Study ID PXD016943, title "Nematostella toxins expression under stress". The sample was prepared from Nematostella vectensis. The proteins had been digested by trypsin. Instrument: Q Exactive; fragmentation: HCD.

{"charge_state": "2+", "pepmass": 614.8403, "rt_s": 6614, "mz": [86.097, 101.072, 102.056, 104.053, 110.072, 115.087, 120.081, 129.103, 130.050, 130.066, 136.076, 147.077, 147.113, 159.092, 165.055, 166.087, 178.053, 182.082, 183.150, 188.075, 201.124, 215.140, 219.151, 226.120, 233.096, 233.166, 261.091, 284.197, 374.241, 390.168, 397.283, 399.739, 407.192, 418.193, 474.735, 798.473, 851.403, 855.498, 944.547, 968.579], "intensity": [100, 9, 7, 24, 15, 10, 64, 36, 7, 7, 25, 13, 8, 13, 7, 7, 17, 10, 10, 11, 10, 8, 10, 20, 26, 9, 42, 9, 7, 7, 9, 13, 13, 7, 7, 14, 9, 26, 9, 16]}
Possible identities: {"MELGPLDVNLK": 0.99}
Elemental formula: C54H93N13O17S
Monoisotopic mass: 1227.6533 Da
Error: +10.4 ppm
Matched intensity: 47%
From protein: Carboxypeptidase (NEMVEDRAFT_v1g136284, A7SX44)
Residues: 52-62
Observed mass: 1227.666 Da
Cleavage: one end was not made by the enzyme
Order not fixed by the main ion series: M1-E2, P5-V8, N9-L10
Fragment ions: 86.10 is Imm-L/I, 261.09 is b2, 129.10 is y1-H2O, 233.10 is a2, 855.50 is y8, 104.05 is Imm-M, 968.58 is y9, 798.47 is y7, 399.74 is y7++, 147.11 is y1, 102.06 is Imm-E, 374.24 is y3